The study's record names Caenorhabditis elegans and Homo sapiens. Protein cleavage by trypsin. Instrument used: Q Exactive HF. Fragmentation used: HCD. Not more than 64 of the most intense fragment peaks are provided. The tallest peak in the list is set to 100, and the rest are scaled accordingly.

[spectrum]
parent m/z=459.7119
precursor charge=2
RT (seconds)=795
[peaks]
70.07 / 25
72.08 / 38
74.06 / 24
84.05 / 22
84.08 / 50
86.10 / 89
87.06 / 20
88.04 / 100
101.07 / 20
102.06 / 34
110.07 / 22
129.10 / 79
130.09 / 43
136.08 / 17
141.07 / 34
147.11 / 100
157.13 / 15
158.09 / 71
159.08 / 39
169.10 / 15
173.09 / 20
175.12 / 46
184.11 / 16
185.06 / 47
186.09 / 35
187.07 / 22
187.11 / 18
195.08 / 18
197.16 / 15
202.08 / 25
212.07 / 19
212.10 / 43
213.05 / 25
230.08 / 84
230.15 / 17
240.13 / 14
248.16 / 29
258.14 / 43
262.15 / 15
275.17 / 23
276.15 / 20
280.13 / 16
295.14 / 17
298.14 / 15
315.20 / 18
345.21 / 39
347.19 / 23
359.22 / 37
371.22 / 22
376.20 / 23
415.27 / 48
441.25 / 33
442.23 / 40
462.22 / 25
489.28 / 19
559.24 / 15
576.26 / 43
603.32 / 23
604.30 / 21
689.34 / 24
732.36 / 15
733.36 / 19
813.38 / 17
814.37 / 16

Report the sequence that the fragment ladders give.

Precursor record: m/z 459.7119 | charge 2+ | neutral mass 917.409 Da.

Beginning at water plus a proton (19.018), read the y ions from the C-terminus:
y1 147.11: +128.09 = K
y2 276.15: +129.04 = E
y3 347.19: +71.04 = A
y4 462.22: +115.03 = D
y5 576.26: +114.04 = N
y6 689.34: +113.08 = L/I
From the end of the y ladder to the whole peptide (MH+): 229.08 = perhaps D + N (order unknown)

Combined: <gap 229.08>LNDAEK. These steps give only the mass of each gap. I and L are not distinguished.

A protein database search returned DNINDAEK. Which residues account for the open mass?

229.08: DN, 229.070 by calculation
The whole peptide comes to 917.409 Da, against 917.409 measured.

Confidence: very high, 99%
Marked peaks:
mz,ion
84.05,imm(E-H2O)
84.08,imm(K-NH3)
86.10,imm(L/I)
87.06,imm(N)
88.04,a1
102.06,imm(E)
129.10,y1-H2O
130.09,y1-NH3
147.11,y1
202.08,a2
212.07,b2-H2O
213.05,b2-NH3
230.08,b2
258.14,y2-H2O
276.15,y2
347.19,y3
462.22,y4
559.24,y5-NH3
576.26,y5
689.34,y6